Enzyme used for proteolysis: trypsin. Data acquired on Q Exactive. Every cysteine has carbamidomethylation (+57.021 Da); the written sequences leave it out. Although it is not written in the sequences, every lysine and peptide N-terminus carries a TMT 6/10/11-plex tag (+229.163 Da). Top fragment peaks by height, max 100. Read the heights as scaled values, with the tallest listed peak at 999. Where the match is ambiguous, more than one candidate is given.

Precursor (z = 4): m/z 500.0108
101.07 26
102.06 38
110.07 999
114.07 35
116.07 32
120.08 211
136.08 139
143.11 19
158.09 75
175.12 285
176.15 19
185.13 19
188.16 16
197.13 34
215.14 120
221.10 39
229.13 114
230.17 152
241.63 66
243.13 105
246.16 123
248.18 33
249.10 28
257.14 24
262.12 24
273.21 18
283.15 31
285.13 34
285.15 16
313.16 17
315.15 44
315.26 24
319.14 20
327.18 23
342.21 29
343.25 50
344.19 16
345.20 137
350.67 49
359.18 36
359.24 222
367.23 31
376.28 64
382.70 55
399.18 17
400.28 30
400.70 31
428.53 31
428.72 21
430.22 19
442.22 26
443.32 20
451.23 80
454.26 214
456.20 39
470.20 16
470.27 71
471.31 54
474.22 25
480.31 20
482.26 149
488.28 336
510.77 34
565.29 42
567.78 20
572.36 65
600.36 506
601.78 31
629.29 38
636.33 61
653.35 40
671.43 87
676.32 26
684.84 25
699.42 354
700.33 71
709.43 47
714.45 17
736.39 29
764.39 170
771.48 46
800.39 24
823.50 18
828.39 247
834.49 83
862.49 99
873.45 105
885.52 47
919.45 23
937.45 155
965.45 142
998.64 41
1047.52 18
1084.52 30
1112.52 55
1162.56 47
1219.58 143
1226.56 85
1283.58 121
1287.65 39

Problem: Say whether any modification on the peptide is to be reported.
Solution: Yes, the peptide has oxidation on M3.

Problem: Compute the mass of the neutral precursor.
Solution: Multiplying (m/z − 1.00728) by 4 gives a neutral mass of 1996.014 Da.

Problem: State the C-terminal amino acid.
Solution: R, arginine.

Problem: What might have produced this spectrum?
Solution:
- DHM(ox)AQHFNGLLEIAR - 99%

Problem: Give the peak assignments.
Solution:
- y1, 175.12
- y2, 246.16
- y3, 359.24
- y4, 488.28
- y6, 714.45
- y7, 771.48
- y8, 885.52
- b1, 345.20
- b2, 482.26
- b2++, 241.63
- b3, 629.29
- b3++, 315.15
- b4, 700.33
- b4++, 350.67
- b5, 828.39
- b6, 965.45
- b7, 1112.52
- b8, 1226.56
- b9, 1283.58
- b9+++, 428.53
- y1-NH3, 158.09
- y2-NH3, 229.13
- y3-NH3, 342.21
- y4-H2O, 470.27
- b3-CH4SO, 565.29
- b4-CH4SO, 636.33
- b5-CH4SO, 764.39
- b6-H2O++, 474.22
- b8-CH4SO, 1162.56
- b9-CH4SO, 1219.58
- a2, 454.26
- a5, 800.39
- a6, 937.45
- a7, 1084.52
- internal IA, 185.13
- internal LE-CO, 215.14
- internal LE, 243.13
- internal HF-CO, 257.14
- internal FN, 262.12
- internal HF, 285.13
- internal NGL, 285.15
- internal FNG, 319.14
- internal HFN, 399.18
- internal HFNG, 456.20
- immonium Q, 101.07
- immonium E, 102.06
- immonium H, 110.07
- immonium F, 120.08
- whole tag, 230.17

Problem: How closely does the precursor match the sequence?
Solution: A theoretical m/z of 500.0111 puts the error at -0.5 ppm.

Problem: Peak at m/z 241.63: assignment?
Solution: The ion b2++ accounts for m/z 241.63: the first 2 residues (DH), charge 2+.

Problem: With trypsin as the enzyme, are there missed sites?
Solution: No.

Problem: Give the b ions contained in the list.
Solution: b1, b2, b3, b4, b5, b6, b7, b8 and b9.